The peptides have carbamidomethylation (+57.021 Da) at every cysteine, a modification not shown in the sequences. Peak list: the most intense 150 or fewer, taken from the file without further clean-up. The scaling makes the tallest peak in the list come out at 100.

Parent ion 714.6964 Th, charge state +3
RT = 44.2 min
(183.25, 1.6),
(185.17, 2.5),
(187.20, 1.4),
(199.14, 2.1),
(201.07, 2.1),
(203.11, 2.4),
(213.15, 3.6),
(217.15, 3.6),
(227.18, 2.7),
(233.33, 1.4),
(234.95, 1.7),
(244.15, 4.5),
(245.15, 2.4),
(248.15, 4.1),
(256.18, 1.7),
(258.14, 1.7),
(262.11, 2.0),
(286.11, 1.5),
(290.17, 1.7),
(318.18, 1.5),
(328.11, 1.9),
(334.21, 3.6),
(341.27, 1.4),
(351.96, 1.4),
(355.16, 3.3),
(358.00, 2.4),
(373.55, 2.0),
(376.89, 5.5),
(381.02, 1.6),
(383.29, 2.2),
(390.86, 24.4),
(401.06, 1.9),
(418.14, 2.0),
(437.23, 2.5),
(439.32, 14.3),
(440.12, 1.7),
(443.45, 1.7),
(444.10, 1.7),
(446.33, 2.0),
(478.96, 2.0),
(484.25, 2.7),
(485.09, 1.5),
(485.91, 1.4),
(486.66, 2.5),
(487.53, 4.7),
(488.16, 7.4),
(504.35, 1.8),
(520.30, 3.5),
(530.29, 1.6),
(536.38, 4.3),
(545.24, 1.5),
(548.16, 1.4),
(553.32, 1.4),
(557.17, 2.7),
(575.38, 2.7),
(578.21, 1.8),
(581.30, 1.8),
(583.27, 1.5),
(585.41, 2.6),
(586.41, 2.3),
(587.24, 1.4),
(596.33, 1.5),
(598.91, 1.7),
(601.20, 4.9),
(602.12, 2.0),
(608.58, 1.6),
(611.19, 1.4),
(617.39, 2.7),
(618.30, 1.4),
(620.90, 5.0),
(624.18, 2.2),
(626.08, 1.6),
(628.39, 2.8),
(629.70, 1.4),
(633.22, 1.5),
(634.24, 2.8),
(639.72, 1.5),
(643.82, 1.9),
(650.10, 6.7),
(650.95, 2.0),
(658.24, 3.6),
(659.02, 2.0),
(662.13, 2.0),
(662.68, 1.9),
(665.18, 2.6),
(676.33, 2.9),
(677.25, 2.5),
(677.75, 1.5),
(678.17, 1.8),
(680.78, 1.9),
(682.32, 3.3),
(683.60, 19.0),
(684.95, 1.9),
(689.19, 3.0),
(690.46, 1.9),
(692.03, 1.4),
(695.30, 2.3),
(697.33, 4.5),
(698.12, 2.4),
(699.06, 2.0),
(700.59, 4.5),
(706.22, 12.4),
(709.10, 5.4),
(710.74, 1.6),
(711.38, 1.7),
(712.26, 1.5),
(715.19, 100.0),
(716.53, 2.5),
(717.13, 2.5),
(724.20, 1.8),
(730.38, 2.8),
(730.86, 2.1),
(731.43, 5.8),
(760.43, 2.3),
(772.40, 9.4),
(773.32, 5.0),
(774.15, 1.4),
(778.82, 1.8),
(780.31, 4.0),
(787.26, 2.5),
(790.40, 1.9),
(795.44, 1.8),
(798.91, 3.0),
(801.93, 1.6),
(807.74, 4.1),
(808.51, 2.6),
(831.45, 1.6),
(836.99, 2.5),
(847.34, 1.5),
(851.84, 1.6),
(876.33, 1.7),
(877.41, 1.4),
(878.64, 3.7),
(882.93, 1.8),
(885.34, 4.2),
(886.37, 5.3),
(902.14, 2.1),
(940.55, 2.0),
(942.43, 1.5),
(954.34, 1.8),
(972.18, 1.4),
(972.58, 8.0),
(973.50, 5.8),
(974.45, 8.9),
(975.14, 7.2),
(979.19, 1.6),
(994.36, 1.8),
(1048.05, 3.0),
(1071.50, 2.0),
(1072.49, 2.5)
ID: SRFEYPPPPVSLGSSSHAAR
Estimated probability: 99%
Calculated mass: 2141.0654 Da | Mass error: +0.9 ppm | Matched intensity: 20% | Bonds covered: 10 of 19 | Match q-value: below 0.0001 | Protein: Probable E3 ubiquitin-protein ligase IRF2BPL (Irf2bpl, Q8K3X4) | Protein positions: 149-168
Annotated peaks: 628.39: y6 | 772.40: y8 | 885.34: y9 | 972.58: y10 | 486.66: y10++ | 730.38: y15++ | 244.15: b2 | 520.30: b4 | 780.31: b6 | 390.86: b6++ | 439.32: b7++ | 974.45: b8 | 488.16: b8++ | 773.32: y8 isotope | 973.50: y10 isotope

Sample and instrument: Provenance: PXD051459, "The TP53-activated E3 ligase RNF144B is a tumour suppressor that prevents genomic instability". Species: Mus musculus. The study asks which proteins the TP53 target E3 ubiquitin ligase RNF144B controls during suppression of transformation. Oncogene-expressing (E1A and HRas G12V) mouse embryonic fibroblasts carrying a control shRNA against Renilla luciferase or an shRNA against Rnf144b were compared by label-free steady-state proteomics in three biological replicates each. Sample details: material: oncogene-expressing (E1A, HRas G12V) mouse embryonic fibroblasts; genotype: Rnf144b knockdown (shRNA); medium: DMEM with 10% FBS. Digestion of the proteins employed trypsin. Tandem mass spectra were obtained on Orbitrap Eclipse by means of HCD fragmentation. Low-resolution MS/MS; allow 0.5 m/z on fragment masses.